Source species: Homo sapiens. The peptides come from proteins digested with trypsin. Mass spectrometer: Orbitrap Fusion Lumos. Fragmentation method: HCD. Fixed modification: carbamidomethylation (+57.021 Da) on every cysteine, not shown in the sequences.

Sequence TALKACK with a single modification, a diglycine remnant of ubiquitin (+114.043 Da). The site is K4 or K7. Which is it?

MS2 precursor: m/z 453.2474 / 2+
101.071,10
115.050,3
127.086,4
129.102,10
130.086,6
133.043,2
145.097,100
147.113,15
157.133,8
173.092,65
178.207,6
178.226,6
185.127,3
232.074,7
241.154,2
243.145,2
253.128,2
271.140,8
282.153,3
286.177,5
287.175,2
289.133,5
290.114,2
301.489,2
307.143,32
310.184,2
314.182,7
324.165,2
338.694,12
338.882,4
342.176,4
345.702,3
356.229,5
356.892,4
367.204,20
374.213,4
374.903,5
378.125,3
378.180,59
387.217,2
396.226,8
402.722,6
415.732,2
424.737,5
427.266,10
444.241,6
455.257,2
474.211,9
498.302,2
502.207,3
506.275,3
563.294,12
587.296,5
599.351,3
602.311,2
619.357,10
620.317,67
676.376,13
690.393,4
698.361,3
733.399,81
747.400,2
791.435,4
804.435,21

y1 at 147.113, y2 at 307.143 and y3 at 378.180 can be matched with the modification on K4, but not with it on K7. Site assignment: K4 (TALK(gg)ACK).

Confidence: very strong
Fragment ions: a2 (145.10); y5 (733.40); y4 (620.32); b2 (173.09); y3 (378.18); y2 (307.14); y6 (804.44); y5 2+ (367.20); y1 (147.11); int. ALK(gg) (427.27); y1-H2O (129.10); int. K(gg)AC (474.21); int. AL-CO (157.13); int. K(gg)A (314.18); int. AC (232.07); y6 2+ (402.72); parent-H2O 2+ (444.24); y1-NH3 (130.09); b3 (286.18); y2-H2O (289.13); int. LK(gg) (356.23); int. LK(gg)AC (587.30); int. AL (185.13); b5 (599.35); y2-NH3 (290.11); y4-H2O (602.31); int. ALK(gg)A (498.30); imm. C(cam) (133.04)